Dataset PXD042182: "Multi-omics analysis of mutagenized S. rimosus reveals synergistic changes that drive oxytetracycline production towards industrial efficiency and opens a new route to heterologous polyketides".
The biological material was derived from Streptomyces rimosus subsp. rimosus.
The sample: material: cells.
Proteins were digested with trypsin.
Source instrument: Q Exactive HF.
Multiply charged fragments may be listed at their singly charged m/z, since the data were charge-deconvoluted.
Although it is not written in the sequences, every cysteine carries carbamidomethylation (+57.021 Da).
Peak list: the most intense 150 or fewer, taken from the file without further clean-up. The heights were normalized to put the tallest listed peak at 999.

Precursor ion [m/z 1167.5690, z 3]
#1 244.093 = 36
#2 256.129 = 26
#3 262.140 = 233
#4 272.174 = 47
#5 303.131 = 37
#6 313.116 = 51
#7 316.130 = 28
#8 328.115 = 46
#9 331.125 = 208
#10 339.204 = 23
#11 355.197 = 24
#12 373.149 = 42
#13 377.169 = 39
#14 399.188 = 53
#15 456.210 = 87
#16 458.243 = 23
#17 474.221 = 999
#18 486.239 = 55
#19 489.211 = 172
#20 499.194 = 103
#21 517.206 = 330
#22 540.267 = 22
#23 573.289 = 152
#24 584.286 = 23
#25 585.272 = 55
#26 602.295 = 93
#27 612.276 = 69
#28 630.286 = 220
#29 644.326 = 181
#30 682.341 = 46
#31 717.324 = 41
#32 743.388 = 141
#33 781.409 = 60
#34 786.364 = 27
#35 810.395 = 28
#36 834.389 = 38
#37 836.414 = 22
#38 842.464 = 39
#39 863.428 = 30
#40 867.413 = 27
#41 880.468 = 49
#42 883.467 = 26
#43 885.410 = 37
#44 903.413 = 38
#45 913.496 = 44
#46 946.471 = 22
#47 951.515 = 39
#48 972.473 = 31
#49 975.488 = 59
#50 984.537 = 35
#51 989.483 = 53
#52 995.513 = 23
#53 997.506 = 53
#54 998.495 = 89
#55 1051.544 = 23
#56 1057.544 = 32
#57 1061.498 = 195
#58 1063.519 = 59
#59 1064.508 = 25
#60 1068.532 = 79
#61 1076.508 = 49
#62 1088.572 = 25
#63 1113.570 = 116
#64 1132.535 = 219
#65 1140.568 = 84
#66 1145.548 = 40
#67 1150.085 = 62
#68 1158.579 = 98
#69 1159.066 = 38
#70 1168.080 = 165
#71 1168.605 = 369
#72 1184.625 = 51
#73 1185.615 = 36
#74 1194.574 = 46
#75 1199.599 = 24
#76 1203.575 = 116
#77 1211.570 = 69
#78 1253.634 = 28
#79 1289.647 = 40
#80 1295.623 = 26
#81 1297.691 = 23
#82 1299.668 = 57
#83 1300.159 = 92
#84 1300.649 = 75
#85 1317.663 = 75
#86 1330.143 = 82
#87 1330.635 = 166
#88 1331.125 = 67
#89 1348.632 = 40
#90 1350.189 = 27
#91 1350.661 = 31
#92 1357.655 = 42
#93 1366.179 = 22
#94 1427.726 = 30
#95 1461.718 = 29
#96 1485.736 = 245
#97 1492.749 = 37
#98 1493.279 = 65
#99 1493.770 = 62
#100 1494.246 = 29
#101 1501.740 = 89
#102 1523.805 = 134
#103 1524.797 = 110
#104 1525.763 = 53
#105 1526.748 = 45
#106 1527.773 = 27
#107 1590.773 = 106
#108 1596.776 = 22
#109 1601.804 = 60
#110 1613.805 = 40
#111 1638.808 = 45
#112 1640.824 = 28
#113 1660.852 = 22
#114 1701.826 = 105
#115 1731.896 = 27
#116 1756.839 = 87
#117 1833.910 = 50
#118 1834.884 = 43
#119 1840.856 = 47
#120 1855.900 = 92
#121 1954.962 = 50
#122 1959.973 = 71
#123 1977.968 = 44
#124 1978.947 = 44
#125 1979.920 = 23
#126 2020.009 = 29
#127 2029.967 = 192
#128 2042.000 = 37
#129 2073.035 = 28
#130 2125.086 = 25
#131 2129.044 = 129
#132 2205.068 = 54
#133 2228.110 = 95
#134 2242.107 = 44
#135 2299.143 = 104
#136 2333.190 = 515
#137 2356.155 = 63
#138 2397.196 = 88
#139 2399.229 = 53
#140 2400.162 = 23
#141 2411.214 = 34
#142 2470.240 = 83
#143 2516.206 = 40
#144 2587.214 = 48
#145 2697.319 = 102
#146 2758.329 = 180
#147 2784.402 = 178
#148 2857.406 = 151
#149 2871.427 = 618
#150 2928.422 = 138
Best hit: SGGEWISSVELENHLMAHPEIAEAAVVAVPDDK
ID confidence: near certain, 99%
Monoisotopic mass: 3499.6929 Da
Precursor error: -2.2 ppm
Explained intensity: 49%
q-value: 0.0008
Organism: Streptomyces rimosus
Order taken from the database: S1-E4, E10-L11, E12-L15, P19-E20, D32-K33
Fragment matches: 474.221 [y(4)] | 2871.427 [y(27)] | 517.206 [b(5)] | 262.140 [y(2)] | 630.286 [b(6)] | 331.125 [b(4)] | 644.326 [y(6)] | 2758.329 [b(26)] | 2784.402 [y(26)] | 489.211 [a(5)] | 1330.635 [b(25)^2+ iso1] | 573.289 [y(5)] | 2857.406 [b(27)] | 743.388 [y(7)] | 2928.422 [b(28)] | 1523.805 [y(15)] | 1113.570 [y(11)] | 1524.797 [y(15) iso1] | 499.194 [b(5)-H2O] | 2697.319 [y(25)] | 602.295 [a(6)] | 1300.159 [y(24)^2+ iso1] | 456.210 [y(4)-H2O] | 1330.143 [b(25)^2+] | 612.276 [b(6)-H2O] | 2356.155 [y(22)] | 1299.668 [y(24)^2+] | 486.239 [internal-GEWI] | 313.116 [b(4)-H2O] | 1184.625 [y(12)] | 1840.856 [b(17)] | 1194.574 [b(22)^2+] | 328.115 [internal-PDD] | 1638.808 [b(15)] | 913.496 [y(9)] | 373.149 [internal-GEW] | 717.324 [b(7)] | 1145.548 [b(11)] | 377.169 [y(3)] | 842.464 [y(8)] | 1159.066 [b(21)^2+] | 903.413 [b(9)] | 303.131 [a(4)] | 885.410 [b(16)^2+] | 1492.749 [y(28)^2+] | 244.093 [internal-EN] | 984.537 [y(10)] | 1427.726 [y(27)-NH3^2+] | 316.130 [internal-EW] | 1731.896 [y(17)] | 1297.691 [y(13)] | 540.267 [internal-PEIAE] | 1660.852 [y(16)]